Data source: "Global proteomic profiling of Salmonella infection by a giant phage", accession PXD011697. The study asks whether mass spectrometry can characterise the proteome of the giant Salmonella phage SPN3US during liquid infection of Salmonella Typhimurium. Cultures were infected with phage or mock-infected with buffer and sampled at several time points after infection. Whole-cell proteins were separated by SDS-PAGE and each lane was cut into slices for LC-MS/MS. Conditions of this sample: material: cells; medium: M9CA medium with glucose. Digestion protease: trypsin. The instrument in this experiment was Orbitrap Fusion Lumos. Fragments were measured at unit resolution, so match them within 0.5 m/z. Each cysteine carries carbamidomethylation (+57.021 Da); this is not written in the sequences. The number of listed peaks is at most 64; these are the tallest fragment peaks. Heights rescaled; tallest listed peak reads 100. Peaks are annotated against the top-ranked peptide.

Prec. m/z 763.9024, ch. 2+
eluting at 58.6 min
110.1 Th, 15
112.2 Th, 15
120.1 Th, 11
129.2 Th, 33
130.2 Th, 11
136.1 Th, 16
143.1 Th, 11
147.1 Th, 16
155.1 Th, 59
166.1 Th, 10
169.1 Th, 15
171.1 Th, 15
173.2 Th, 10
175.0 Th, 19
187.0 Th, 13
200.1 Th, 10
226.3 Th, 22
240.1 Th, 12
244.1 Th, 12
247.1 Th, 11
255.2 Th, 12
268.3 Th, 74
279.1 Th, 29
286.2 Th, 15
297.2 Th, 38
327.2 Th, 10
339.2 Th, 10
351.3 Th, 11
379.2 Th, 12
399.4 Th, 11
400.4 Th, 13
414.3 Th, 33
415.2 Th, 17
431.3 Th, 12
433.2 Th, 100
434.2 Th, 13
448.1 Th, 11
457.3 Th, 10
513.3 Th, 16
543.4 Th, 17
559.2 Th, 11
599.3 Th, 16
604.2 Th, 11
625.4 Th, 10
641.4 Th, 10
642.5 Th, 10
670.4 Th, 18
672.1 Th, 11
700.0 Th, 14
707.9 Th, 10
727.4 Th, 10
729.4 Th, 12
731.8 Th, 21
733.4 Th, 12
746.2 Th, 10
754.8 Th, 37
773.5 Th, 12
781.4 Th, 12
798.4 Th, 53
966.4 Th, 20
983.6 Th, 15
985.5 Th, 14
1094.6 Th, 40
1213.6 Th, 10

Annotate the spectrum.
y4 433.2, b8 798.4, b11 1094.6, precursor-H2O^2 754.8, y2 279.1, b10 966.4, b7 670.4, b6 599.3, y4+i 434.2, b2 244.1, y7 729.4, b8-NH3 781.4, imm(F) 120.1, b4 457.3, y1 166.1

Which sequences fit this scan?
KDNVAAAQPAQPGLF - secure

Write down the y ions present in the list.
y1, y2, y4 and y7.

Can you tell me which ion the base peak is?
m/z 433.2 is assigned as y4, that is, the last 4 residues (PGLF), charge 1+.

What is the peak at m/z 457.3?
m/z 457.3: b4, the first 4 residues (KDNV), charge 1+.

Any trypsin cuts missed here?
Cleavage did not occur after K1; the total is 1.